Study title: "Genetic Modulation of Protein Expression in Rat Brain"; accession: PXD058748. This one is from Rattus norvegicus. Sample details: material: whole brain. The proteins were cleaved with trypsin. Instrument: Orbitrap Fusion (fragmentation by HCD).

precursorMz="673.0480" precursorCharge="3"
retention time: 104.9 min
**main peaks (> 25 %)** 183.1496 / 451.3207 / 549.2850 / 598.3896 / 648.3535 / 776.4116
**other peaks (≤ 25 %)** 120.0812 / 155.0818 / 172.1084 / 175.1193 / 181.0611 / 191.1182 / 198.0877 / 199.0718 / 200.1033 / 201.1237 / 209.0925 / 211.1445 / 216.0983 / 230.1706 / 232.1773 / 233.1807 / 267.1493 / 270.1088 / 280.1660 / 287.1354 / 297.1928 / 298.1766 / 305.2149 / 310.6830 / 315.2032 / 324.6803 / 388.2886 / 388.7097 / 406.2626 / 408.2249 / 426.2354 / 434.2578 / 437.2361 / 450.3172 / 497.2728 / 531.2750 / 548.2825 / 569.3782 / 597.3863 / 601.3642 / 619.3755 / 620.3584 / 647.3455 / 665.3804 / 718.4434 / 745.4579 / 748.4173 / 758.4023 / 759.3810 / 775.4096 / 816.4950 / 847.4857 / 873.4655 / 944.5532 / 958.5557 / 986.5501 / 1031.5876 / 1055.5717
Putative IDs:
* [TMTpro]-EDVQPLSQAFFK[TMTpro], 0.99
Mods: a TMTpro tag on the N-terminus and a TMTpro tag on K12; Chemical formula: C81[13C]14H147N17[15N]4O26; Order not fixed by the main ion series: none
Fragment annotation: 120.08 -> F immonium | 172.11 -> int. QA-CO | 183.15 -> int. PL-CO | 198.09 -> int. SQ-H2O | 200.10 -> int. QA | 201.12 -> int. LS | 211.14 -> int. PL | 216.10 -> int. SQ | 280.17 -> int. PLS-H2O | 287.14 -> int. SQA | 298.18 -> int. PLS | 305.21 -> whole tag | 406.26 -> a1+ | 426.24 -> int. QPLS | 434.26 -> b1+ | 451.32 -> y1+ | 497.27 -> int. PLSQA | 531.28 -> b2-H2O+ | 549.29 -> b2+ | 598.39 -> y2+ | 620.36 -> a3+ | 648.35 -> b3+ | 745.46 -> y3+ | 748.42 -> a4+ | 758.40 -> b4-H2O+ | 759.38 -> b4-NH3+ | 776.41 -> b4+ | 816.50 -> y4+ | 873.47 -> b5+ | 944.55 -> y5+ | 958.56 -> a6+ | 986.55 -> b6+ | 1031.59 -> y6+ | 1055.57 -> b7-H2O+